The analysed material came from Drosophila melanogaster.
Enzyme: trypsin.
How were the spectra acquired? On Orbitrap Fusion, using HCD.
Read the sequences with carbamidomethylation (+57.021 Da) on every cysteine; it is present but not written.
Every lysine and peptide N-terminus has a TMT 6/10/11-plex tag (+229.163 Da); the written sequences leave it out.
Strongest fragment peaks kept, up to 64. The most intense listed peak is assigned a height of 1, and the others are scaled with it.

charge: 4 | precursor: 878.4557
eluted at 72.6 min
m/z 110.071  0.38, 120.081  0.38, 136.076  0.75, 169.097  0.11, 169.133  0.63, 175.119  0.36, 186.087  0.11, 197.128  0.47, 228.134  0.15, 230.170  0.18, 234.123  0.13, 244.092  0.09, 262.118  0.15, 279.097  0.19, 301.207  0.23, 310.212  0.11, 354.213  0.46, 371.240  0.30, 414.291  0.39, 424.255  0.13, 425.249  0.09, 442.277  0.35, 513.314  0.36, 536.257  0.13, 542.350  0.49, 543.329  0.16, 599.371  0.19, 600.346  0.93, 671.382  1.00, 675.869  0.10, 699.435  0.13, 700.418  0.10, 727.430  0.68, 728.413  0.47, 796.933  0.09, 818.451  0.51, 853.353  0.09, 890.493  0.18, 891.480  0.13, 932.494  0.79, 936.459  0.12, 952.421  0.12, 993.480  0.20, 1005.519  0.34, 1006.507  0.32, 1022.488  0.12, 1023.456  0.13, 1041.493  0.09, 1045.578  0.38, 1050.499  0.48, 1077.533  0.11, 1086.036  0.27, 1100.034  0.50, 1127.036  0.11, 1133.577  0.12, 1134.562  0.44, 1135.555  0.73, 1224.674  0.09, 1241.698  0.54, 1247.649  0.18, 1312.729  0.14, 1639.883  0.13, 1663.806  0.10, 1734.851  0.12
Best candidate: AIQGQYDQ(deam)LGGSSQAHNGGVAPVLNFASAAPVR
Conf.: likely
Alternatives: AIQGQ(deam)YDQLGGSSQAHNGGVAPVLNFASAAPVR [unlikely]
These differ only in where the modification sits.
From protein: RE40518p (TwdlM, Q9VBE2); Measured neutral mass: 3509.794 Da
Fragment annotation, taking the likeliest candidate: {"110.071": "imm(H)", "120.081": "imm(F)", "136.076": "imm(Y)", "169.097": "internal AP", "169.133": "internal PV-28", "175.119": "y1", "186.087": "internal QG", "197.128": "internal PV", "228.134": "internal LN", "230.170": "cleaved tag", "234.123": "internal NF-28", "262.118": "internal NF", "279.097": "internal YD", "301.207": "b1", "310.212": "internal PVL", "354.213": "y3-17", "371.240": "y3", "414.291": "b2", "424.255": "internal PVLN", "425.249": "y4-17", "442.277": "y4", "513.314": "y5", "542.350": "b3", "599.371": "b4", "600.346": "y6", "671.382": "y7", "699.435": "a5", "727.430": "b5", "818.451": "y8", "890.493": "b6", "932.494": "y9", "936.459": "b16^2", "993.480": "b17^2", "1005.519": "b7", "1041.493": "b19-18^2", "1045.578": "y10", "1050.499": "b19^2", "1100.034": "b20^2", "1127.036": "b21-17^2", "1134.562": "b8", "1135.555": "b21^2", "1224.674": "y12-17", "1241.698": "y12", "1247.649": "b9", "1312.729": "y13", "1639.883": "y17", "1663.806": "b14", "1734.851": "b15"}